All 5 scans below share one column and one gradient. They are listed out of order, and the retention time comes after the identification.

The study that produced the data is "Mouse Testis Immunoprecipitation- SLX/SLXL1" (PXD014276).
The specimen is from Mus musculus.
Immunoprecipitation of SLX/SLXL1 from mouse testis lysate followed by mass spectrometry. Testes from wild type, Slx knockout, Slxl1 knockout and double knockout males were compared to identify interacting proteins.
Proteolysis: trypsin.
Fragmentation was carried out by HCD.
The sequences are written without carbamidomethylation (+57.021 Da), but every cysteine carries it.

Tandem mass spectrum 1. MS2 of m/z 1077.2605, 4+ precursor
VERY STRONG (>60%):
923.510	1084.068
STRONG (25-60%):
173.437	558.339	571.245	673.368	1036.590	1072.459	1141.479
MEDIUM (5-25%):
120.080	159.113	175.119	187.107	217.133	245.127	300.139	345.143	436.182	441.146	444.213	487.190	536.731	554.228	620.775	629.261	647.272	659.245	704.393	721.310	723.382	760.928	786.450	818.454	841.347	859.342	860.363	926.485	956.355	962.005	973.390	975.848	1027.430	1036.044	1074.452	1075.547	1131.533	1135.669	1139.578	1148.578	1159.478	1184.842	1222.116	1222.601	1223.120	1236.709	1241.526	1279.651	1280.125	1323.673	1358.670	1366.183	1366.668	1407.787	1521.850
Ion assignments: 120.080 is imm F; 159.113 is a2+; 175.119 is y1+; 187.107 is b2+; 217.133 is internal PF-CO; 245.127 is internal PF; 345.143 is internal SEQ; 436.182 is internal SSNF; 444.213 is b4+; 558.339 is y5+; 647.272 is internal PFATDD; 673.368 is y6+; 704.393 is y13++; 760.928 is y14++; 786.450 is y7+; 818.454 is y15++; 841.347 is b8-H2O+; 859.342 is b8+; 923.510 is y8+; 926.485 is y17++; 956.355 is b9-NH3+; 962.005 is y18++; 973.390 is b9+; 1036.590 is y9+; 1072.459 is b10+; 1075.547 is y20-NH3++; 1084.068 is y20++; 1135.669 is y10+; 1139.578 is y21-H2O++; 1141.479 is b11-H2O+; 1148.578 is y21++; 1159.478 is b11+; 1222.116 is y22++; 1236.709 is y11+; 1241.526 is b12-NH3+; 1366.183 is y25++; 1407.787 is y13+
Rank 1: VSEQNDADNVSVMSVSSNFEPFATDDLGNTVIHLDQALAR
How sure: 0.99
Recorded at 141.2 min

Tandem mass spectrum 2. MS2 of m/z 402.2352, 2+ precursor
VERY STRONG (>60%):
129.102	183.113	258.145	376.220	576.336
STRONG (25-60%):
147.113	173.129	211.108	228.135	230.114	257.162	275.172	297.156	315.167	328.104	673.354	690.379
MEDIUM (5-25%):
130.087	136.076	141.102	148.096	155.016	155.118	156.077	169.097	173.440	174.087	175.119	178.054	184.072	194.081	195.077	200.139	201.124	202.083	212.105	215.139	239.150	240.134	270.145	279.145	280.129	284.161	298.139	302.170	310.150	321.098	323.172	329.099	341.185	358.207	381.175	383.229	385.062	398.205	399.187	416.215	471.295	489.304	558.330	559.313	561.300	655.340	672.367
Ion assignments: 129.102 is y1-H2O+; 130.087 is y1-NH3+; 147.113 is y1+; 173.129 is internal SL-CO; 174.087 is internal NS-CO; 183.113 is internal SL-H2O; 184.072 is internal NS-H2O; 200.139 is a2+; 201.124 is internal SL; 202.083 is internal NS; 211.108 is b2-NH3+; 212.105 is internal TQ-H2O; 215.139 is internal LT; 228.135 is b2+; 230.114 is internal TQ; 257.162 is y2-H2O+; 258.145 is y2-NH3+; 275.172 is y2+; 284.161 is internal SLT-H2O; 297.156 is b3-H2O+; 298.139 is b3-NH3+; 302.170 is internal SLT; 315.167 is b3+; 358.207 is y3-H2O+; 376.220 is y3+; 416.215 is internal NSLT; 471.295 is y4-H2O+; 489.304 is y4+; 558.330 is y5-H2O+; 559.313 is y5-NH3+; 576.336 is y5+; 672.367 is y6-H2O+; 673.354 is y6-NH3+; 690.379 is y6+
Rank 1: LNSLTQK
How sure: 0.99
Recorded at 36.4 min

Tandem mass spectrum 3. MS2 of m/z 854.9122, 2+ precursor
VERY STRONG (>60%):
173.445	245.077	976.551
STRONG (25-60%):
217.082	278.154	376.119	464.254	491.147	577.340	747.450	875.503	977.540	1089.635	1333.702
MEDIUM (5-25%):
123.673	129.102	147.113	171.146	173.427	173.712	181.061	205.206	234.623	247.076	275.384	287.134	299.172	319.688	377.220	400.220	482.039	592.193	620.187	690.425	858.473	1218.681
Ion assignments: 129.102 is y1-H2O+; 147.113 is y1+; 217.082 is a2+; 245.077 is b2+; 247.076 is internal MD; 278.154 is y2+; 287.134 is internal TQG; 299.172 is internal QGL; 376.119 is b3+; 377.220 is y3+; 400.220 is internal ITQG; 464.254 is y4+; 491.147 is b4+; 577.340 is y5+; 592.193 is a5+; 620.187 is b5+; 690.425 is y6+; 747.450 is y7+; 858.473 is y8-NH3+; 875.503 is y8+; 976.551 is y9+; 1089.635 is y10+; 1218.681 is y11+; 1333.702 is y12+
Rank 1: DEMDEITQGLISVMK
How sure: 0.99
Recorded at 144.4 min

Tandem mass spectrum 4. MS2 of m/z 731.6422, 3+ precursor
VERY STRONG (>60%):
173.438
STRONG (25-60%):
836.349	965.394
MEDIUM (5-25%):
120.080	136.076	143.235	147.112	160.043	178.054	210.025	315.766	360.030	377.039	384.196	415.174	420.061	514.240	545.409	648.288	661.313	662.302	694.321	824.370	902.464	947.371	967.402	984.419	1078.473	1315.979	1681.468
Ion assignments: 120.080 is imm F; 136.076 is imm Y; 147.112 is y1+; 415.174 is b3+; 514.240 is b4+; 648.288 is y5+; 661.313 is b5+; 824.370 is b6+; 836.349 is y7+; 947.371 is y8-H2O+; 965.394 is y8+; 984.419 is b7+; 1078.473 is y9+
Rank 1: NYHVFYCMLEGMNEEEK
How sure: 0.99
Recorded at 115.5 min

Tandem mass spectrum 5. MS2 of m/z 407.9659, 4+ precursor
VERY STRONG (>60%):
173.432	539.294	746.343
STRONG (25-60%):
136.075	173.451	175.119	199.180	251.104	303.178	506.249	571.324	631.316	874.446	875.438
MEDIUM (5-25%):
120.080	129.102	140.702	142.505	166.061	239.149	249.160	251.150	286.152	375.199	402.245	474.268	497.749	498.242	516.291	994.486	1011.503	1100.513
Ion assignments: 136.075 is imm Y; 175.119 is y1+; 199.180 is a2+; 251.150 is internal IH; 286.152 is y2-NH3+; 303.178 is y2+; 402.245 is y3+; 506.249 is y8++; 516.291 is y4+; 631.316 is y5+; 746.343 is y6+; 874.446 is y7+; 1011.503 is y8+
Rank 1: LIDYIHKDDNVQR
How sure: 0.99
Recorded at 53.6 min